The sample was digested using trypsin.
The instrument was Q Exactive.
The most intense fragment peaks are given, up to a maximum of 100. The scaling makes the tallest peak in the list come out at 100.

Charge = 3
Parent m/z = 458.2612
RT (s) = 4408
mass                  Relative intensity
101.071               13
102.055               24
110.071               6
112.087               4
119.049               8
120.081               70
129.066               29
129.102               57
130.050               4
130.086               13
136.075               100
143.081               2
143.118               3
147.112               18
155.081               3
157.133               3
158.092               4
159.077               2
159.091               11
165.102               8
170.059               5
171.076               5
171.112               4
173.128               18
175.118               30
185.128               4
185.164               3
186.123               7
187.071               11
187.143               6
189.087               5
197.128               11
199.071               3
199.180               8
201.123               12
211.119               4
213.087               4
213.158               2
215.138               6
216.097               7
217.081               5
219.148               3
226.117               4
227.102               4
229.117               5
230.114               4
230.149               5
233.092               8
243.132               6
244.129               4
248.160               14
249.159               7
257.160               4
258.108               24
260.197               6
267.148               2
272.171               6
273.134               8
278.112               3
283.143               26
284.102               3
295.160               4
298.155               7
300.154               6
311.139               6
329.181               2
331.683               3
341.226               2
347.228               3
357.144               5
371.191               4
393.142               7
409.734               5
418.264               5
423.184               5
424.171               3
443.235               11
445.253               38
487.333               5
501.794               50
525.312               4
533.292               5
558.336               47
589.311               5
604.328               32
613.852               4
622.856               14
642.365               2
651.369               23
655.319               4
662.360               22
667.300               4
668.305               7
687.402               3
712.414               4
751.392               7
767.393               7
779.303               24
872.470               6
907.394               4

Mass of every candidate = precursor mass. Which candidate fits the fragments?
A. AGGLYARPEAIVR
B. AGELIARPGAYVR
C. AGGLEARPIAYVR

AGELIARPGAYVR, labeled B.

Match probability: 99%
Identified fragments: 101.071 = a(2), 102.055 = imm E, 112.087 = imm R-NH3, 129.066 = b(2), 136.075 = imm Y, 158.092 = y(1)-NH3, 175.118 = y(1), 226.117 = int. PGA, 230.114 = a(3), 257.160 = y(2)-NH3, 258.108 = b(3), 300.154 = int. GEL, 331.683 = y(6) 2+, 341.226 = int. IAR, 371.191 = b(4), 409.734 = y(7) 2+, 445.253 = y(8) 2+, 501.794 = y(9) 2+, 558.336 = y(10) 2+, 613.852 = y(11)-H2O 2+, 622.856 = y(11) 2+, 642.365 = y(12)-H2O 2+, 651.369 = y(12) 2+, 662.360 = y(6), 872.470 = y(8)-NH3